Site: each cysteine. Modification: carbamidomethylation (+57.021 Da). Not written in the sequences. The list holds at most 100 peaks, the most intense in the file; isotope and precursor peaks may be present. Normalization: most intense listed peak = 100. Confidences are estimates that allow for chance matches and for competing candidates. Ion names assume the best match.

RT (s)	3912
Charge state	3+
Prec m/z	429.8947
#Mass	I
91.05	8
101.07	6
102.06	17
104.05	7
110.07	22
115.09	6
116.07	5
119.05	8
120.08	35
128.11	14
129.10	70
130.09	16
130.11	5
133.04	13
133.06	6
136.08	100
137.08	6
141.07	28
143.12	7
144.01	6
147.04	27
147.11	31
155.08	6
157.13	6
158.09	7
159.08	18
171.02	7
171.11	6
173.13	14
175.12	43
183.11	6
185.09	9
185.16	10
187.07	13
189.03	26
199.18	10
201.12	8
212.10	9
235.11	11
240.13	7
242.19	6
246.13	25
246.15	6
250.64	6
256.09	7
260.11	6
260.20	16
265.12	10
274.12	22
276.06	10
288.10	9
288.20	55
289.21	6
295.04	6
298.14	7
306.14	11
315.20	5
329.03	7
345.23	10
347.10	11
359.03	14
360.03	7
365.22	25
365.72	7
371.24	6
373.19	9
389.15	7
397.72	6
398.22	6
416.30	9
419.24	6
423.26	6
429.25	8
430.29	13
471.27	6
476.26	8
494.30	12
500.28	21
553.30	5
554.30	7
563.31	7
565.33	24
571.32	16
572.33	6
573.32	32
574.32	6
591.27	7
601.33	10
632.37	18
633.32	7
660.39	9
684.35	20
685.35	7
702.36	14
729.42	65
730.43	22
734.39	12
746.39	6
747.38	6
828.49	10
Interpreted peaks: {"147.11": "y1 +K", "416.30": "y3 +IR", "632.37": "y5 +SE", "729.42": "y6 +P", "365.22": "y6 2+", "828.49": "y7 +V", "187.07": "b2 +AD", "347.10": "b3 +C", "129.10": "y1-H2O", "130.09": "y1-NH3", "159.08": "a2", "102.06": "Imm-E", "133.04": "Imm-C(cam)", "130.11": "y1-H2O 13C", "365.72": "y6 2+ 13C", "730.43": "y6 13C"}
Matches:
1. ADCLVPSEIRK [0.98]
Modified residues: only the fixed ones | Chemical formula: C54H94N16O18S | Calculated monoisotopic mass: 1286.6653 Da | Neutral mass: 1286.662 Da | Order not shown by the fragments: A1-D2, S7-E8, I9-R10

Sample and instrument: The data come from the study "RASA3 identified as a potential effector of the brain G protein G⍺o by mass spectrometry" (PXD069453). The specimen is from Mus musculus. Recorded for this sample: material: whole brain lysate immunoprecipitate; treatment: anti-Gαo IP, GTPγS; dose: 100 µM nucleotide; extract: gel plug in-gel tryptic digest. Cleaved with trypsin. The instrument used was Q Exactive Plus.